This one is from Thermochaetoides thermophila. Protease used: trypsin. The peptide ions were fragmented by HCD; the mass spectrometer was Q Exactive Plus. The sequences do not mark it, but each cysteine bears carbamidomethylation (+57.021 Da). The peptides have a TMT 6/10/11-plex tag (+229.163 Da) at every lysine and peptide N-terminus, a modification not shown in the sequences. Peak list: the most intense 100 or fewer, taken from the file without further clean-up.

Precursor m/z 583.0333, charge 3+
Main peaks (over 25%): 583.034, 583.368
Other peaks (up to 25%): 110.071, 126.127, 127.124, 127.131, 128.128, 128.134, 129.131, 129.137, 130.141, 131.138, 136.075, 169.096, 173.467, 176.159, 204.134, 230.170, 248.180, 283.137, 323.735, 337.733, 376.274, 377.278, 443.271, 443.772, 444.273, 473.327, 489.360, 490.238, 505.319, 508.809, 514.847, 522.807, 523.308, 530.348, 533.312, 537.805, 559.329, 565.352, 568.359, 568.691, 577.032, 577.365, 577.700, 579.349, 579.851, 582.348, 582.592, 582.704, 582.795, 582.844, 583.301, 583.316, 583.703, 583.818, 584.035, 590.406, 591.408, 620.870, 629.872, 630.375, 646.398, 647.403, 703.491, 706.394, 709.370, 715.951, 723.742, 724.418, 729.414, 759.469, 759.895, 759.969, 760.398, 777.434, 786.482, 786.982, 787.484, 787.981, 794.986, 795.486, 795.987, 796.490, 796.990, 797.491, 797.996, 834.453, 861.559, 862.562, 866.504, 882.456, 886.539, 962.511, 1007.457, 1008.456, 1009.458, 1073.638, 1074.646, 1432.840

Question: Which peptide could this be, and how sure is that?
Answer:
- SKPDGTITLK	99%

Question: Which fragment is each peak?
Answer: 583.034 prec+++ | 583.368 prec+++ 13C | 583.703 prec+++ 13C2 | 443.772 b4++ | 861.559 y6+ | 129.137 reporter ion | 131.138 reporter ion | 130.141 reporter ion | 230.170 tag ion | 127.131 reporter ion | 128.128 reporter ion | 128.134 reporter ion | 126.127 reporter ion | 444.273 b4++ 13C | 127.124 reporter ion | 376.274 y1+ | 129.131 reporter ion | 590.406 y3+ | 522.807 b6++ | 862.562 y6+ 13C | 577.365 prec-H2O+++ 13C | 577.032 prec-H2O+++ | 1073.638 y8+ | 337.733 b2++ | 579.349 b7++ | 489.360 y2+ | 629.872 b8++ | 584.035 prec+++ 13C3 | 579.851 b7++ 13C | 703.491 y4+ | 523.308 b6++ 13C | 630.375 b8++ 13C | 591.408 y3+ 13C | 620.870 b8-H2O++ | 1074.646 y8+ 13C | 886.539 b4+ | 377.278 y1+ 13C | 577.700 prec-H2O+++ 13C2 | 715.951 y9++

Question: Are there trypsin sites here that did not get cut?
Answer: No site was missed.

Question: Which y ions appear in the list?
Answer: y1, y2, y3, y4, y6, y8 and y9.